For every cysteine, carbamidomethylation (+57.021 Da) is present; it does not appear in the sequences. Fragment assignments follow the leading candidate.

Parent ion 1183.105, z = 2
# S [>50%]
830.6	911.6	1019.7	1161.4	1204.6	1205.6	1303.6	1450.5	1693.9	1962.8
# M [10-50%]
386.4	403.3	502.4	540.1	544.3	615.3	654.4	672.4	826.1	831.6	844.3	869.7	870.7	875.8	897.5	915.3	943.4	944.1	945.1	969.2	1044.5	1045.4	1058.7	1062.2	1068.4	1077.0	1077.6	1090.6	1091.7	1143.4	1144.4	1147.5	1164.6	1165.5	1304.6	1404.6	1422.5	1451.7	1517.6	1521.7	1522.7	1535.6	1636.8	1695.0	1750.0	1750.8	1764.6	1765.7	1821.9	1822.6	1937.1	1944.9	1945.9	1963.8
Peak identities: 403.3 = y3 +QQK | 502.4 = y4 +V | 615.3 = y5 +L | 830.6 = y7 +SQ | 943.4 = y8 +L | 1090.6 = y9 +F | 1147.5 = y10 +G | 1204.6 = y11 +G | 1303.6 = y12 +V | 1450.5 = y13 +F | 1521.7 = y14 +A | 1636.8 = y15 +D | 1693.9 = y16 +G | 1764.6 = y17 +A | 1821.9 = y18 +G | 911.6 = y18++ | 1077.0 = y21++ +DTN | 1750.0 = b18 | 654.4 = b7-NH3 | 1404.6 = b15-NH3 | 1517.6 = b16-NH3 | 1944.9 = b20-NH3 | 831.6 = y7 iso1 | 1304.6 = y12 iso1 | 1451.7 = y13 iso1 | 1522.7 = y14 iso1 | 1695.0 = y16 iso1 | 1945.9 = b20-NH3 iso1
Proposed sequence: LVDTNGAGDAFVGGFLSQLVQQK picked at isotope +1
Match probability: 60%
Close rivals: LVDTNGAGDAFVGGFLSQLVQEK (30%)
The evidence is split between these peptides.
Observed mass: 2364.195 Da (M+1 peak)

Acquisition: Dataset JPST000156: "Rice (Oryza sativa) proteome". The sample was taken from Oryza sativa. Conditions of this sample: material: undifferentiated cultured cells; extract: tryptic digest. The digest was prepared with trypsin. What were the spectra measured on? LTQ Orbitrap. Fragment m/z values are accurate only to about 0.5.